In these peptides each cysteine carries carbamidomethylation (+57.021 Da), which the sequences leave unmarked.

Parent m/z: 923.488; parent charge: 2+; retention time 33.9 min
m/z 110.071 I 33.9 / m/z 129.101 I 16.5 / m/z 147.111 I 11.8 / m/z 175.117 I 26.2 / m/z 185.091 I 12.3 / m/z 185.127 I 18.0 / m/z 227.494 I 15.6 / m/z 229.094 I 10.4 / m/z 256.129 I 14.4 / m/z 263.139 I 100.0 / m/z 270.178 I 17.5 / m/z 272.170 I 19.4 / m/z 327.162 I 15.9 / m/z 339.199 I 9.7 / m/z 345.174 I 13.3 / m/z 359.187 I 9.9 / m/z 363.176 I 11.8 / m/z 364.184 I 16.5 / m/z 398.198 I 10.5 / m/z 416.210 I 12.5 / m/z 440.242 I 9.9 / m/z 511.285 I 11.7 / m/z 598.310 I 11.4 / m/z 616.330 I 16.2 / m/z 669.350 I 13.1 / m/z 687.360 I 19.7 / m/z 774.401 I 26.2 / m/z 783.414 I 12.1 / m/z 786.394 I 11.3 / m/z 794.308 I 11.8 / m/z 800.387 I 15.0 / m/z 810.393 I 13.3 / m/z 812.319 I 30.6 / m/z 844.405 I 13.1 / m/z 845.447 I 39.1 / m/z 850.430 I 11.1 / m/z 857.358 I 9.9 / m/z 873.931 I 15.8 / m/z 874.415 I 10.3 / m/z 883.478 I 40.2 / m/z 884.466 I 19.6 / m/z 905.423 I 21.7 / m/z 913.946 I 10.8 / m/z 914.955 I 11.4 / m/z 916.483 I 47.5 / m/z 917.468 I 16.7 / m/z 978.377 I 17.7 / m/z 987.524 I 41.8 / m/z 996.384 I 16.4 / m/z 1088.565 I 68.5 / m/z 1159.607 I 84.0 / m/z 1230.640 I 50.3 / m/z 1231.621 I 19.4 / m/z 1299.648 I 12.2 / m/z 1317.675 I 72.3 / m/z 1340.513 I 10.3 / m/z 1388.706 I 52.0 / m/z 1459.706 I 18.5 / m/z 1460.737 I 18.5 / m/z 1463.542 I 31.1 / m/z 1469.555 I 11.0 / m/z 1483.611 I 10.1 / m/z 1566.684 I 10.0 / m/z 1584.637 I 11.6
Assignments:
m/z 1159.607: b(14)
m/z 1317.675: y(15)
m/z 1088.565: y(12)
m/z 1388.706: y(16)
m/z 1230.640: b(15)
m/z 916.483: y(10)
m/z 987.524: y(11)
m/z 845.447: y(9)
m/z 175.117: y(1)
m/z 774.401: y(8)
m/z 687.360: b(8)
m/z 272.170: y(2)
m/z 185.127: b(2)
m/z 616.330: b(7)
m/z 345.174: ATTA internal
m/z 669.350: b(8)-H2O
m/z 1299.648: y(15)-H2O
m/z 511.285: b(6)-H2O
m/z 598.310: b(7)-H2O
m/z 440.242: b(5)-H2O
Peptide call: IATTAASAATAAASAAATTPR (confident, 99%)
Modifications: none
Theoretical neutral mass: 1844.9592 Da
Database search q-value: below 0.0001
Protein match: Nuclear mitotic apparatus protein 1 (NUMA1, A0ABI0P0E9)
Protein positions: 2087-2107
Precursor neutral mass: 1844.961 Da
Residues the ladder does not order: I1-A2, T3-A5, A16-T19

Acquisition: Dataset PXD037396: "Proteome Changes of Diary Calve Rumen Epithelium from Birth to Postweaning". Taxon: Bos taurus. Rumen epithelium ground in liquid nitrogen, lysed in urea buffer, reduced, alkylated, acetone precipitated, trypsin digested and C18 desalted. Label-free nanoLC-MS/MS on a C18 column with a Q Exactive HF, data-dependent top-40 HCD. Conditions of this sample: strain: Holstein; material: rumen epithelium. Digestion: trypsin. Precursors were fragmented using HCD; instrument: Q Exactive HF.